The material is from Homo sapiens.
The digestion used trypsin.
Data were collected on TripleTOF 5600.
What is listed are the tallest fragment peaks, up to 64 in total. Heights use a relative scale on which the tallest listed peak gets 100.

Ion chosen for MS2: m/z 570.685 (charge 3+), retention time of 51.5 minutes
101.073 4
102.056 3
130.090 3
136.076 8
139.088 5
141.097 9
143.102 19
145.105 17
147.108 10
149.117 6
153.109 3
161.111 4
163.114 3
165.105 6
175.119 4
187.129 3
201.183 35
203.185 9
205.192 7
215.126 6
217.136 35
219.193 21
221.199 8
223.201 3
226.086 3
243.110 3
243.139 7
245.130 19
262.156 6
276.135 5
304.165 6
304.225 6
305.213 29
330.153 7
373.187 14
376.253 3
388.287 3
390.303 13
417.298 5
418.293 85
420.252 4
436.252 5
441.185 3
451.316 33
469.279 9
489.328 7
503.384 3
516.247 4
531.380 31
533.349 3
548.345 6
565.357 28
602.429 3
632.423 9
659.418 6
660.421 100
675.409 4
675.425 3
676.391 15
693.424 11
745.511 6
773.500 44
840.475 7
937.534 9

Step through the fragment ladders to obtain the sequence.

Charge 3+ and m/z 570.685 put the neutral mass of the precursor at 1709.033 Da.

The y ladder begins at 19.018 (water plus a proton) and is read from the C-terminus:
y1 451.316: +432.298 = K(+304.21)
y2 565.357: +114.041 = N
y3 693.424: +128.067 = Q
y4 840.475: +147.051 = F
y5 937.534: +97.059 = P
Last y -> MH+ (whole peptide): 772.51 = an open gap

From the N-terminus, the b series, with one proton (1.007) as its origin:
b1 418.293: +417.286 = L/I with the terminal +304.21
b2 531.380: +113.087 = L/I
b3 660.421: +129.041 = E
b4 773.500: +113.079 = L/I

The sequence assigned to this spectrum is (itraq8)-IIELPFQNK(itraq8), and its computed mass is 1709.034 Da. These steps cannot tell L from I.

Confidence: firm, 99%
Explained peaks:
276.135 FQ internal
305.213 intact tag
373.187 PFQ internal
390.303 a(1)
418.293 b(1)
451.316 y(1)
469.279 y(5)^2
503.384 a(2)
531.380 b(2)
565.357 y(2)
632.423 a(3)
660.421 b(3)
675.409 y(3)-H2O
676.391 y(3)-NH3
693.424 y(3)
745.511 a(4)
773.500 b(4)
840.475 y(4)
937.534 y(5)